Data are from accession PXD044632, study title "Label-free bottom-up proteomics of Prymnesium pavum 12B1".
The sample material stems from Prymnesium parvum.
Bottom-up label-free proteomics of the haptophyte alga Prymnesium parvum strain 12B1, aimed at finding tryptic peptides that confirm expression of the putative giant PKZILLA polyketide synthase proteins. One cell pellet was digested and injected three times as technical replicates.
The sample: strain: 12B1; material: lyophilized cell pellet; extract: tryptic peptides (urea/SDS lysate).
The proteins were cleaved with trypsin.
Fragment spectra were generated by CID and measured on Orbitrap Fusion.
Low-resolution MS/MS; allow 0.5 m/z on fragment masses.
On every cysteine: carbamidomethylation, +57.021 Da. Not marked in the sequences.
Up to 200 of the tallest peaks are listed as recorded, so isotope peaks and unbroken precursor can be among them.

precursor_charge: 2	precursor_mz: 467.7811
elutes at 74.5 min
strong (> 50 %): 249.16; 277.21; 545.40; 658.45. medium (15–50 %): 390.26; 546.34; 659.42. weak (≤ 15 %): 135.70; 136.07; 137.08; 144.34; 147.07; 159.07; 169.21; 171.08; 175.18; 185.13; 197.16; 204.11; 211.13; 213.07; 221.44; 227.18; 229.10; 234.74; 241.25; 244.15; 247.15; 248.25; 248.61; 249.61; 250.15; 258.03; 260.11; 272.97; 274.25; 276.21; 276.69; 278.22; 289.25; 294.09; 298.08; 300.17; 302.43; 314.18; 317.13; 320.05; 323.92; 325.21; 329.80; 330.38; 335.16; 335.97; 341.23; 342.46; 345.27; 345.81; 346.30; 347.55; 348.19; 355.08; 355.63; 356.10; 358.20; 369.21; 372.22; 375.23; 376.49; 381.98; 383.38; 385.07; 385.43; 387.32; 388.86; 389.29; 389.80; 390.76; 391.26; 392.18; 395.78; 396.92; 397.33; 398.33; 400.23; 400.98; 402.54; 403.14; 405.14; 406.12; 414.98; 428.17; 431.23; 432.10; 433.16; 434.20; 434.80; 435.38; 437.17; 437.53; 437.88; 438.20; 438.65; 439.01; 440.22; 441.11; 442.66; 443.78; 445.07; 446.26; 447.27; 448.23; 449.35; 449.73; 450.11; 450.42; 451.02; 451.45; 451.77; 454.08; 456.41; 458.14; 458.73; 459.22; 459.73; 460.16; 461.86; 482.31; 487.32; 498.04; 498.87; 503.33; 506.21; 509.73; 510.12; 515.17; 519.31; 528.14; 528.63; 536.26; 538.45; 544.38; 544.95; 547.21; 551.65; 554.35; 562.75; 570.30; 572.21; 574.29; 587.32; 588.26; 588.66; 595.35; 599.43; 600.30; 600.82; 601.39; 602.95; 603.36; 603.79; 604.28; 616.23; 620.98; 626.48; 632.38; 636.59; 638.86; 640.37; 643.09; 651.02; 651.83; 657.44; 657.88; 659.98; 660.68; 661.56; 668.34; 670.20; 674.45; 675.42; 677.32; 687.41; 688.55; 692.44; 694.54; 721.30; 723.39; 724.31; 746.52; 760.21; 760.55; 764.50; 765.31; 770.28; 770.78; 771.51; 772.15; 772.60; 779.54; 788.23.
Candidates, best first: {"YLLPISTK": "good, 95%"}
Formula: C45H75N9O12 | Monoisotopic mass: 933.5535 Da | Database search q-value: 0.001 | Precursor neutral mass: 933.548 Da
Peak identities:
ion	m/z
a2	249.16
b2	277.21
y6^2	329.80
b3	390.26
prec-H2O^2	458.73
y5	545.40
y5+i	546.34
y6	658.45
y6+i	659.42